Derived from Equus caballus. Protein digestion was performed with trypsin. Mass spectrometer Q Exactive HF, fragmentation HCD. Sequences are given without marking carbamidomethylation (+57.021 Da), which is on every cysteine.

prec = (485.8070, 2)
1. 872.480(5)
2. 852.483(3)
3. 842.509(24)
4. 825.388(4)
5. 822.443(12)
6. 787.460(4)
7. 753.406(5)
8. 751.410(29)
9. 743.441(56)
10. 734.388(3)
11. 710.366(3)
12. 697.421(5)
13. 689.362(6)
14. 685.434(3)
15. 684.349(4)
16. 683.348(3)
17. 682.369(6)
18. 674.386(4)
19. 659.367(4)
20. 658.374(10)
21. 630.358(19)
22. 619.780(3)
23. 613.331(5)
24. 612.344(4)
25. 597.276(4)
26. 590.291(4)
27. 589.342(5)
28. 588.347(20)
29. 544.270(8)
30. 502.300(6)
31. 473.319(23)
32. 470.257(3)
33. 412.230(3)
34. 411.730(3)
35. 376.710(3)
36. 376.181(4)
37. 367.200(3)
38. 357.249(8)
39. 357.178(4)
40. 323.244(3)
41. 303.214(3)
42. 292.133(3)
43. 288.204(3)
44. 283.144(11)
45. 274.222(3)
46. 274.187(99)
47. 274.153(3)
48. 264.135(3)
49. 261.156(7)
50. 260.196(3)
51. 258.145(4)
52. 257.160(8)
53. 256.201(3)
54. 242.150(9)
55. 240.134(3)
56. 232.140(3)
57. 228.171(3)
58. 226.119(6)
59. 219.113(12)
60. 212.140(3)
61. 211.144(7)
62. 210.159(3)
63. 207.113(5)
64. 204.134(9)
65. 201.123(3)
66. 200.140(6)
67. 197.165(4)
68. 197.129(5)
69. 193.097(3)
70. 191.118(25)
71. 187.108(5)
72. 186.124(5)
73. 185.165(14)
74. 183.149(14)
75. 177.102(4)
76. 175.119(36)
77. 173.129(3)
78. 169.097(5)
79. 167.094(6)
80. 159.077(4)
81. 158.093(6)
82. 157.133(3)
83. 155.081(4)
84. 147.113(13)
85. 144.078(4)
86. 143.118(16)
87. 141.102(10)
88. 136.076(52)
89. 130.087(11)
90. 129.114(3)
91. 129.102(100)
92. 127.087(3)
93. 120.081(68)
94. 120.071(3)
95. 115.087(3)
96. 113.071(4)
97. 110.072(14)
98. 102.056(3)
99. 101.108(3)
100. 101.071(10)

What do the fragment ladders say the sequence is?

The precursor sits at m/z 485.8070 with charge 2+, so the neutral mass is 969.599 Da.

y ions: C-terminus first, starting mass water plus a proton (19.018):
y1 175.119: +156.101 = R
y2 274.187: +99.068 = V
y4 502.300: +228.113 = a gap that may be D + L/I, or E + V, or M + P (this step gives no order)
y5 630.358: +128.058 = Q
y6 743.441: +113.083 = L/I
y7 842.509: +99.068 = V
Interval from the last y ion to the full peptide (MH+): 128.10 = K

b ladder from the N-terminus, baseline proton = 1.007:
b2 228.171: +227.164 = a gap that may be K + V (this step gives no order)
b? 697.421: +469.250 = a gap that this step does not resolve
Final b -> MH+ less water: 255.18 = a gap that may be R + V (this step gives no order)

Reading, N- to C-terminus: KVLQ{228.113}VR (unresolved stretches are given as masses). L = Leu or Ile.

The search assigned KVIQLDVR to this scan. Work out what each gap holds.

228.113 = LD (calculated 228.111)
Its calculated mass is 969.597 Da, and the precursor gives 969.599.

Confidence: near certain
Explained peaks:
y1	175.119
y2	274.187
y4	502.300
y5	630.358
y6	743.441
y7	842.509
b2	228.171
b6	697.421
y1-NH3	158.093
y2-NH3	257.160
y5-H2O	612.344
y5-NH3	613.331
b2-H2O	210.159
b2-NH3	211.144
b3-H2O	323.244
a1	101.108
int QLD	357.178
imm. Q	101.071
imm. R	129.114